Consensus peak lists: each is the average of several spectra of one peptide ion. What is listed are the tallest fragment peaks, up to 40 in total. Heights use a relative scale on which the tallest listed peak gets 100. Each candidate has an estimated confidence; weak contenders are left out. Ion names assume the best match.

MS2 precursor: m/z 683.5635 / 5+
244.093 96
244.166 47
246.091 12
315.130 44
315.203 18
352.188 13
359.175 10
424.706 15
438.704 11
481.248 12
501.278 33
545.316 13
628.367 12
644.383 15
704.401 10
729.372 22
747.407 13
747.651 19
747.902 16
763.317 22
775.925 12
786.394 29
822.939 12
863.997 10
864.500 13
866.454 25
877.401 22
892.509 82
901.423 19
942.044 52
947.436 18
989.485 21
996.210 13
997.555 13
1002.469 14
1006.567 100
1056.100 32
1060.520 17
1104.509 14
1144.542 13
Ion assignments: [(244.166, "y2 +PK"), (315.203, "y3 +A"), (545.316, "y5 +MV"), (644.383, "y6 +V"), (863.997, "y15^2"), (892.509, "y16^2 +G"), (942.044, "y17^2 +V"), (628.367, "y17^3"), (1006.567, "y18^2 +E"), (1056.100, "y19^2 +V"), (704.401, "y19^3"), (244.093, "b3 +DGA"), (315.130, "b4 +A"), (997.555, "y18-H2O^2"), (864.500, "y15^2+i")]
Proposed peptide: DGAALGYSHGFNIVEVGEQIRKDITVVMVAPK
Confidence in the match: good, 90%
Other contenders: n/a
Mods: none; Molecular formula: C152H245N41O46S; Theoretical neutral mass: 3412.7813 Da; Matched intensity: 57%; Bonds covered: 11 of 31; From protein: Ketol-acid reductoisomerase (NADP(+)) (ilvC, P05793); Position in protein: 124-155; Protein's organism: Escherichia coli; Residues whose order the peaks leave open: D1-A3, L5-I13, E18-V26, M28-V29, P31-K32

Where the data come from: The sample was prepared from Escherichia coli. Fragmented by HCD.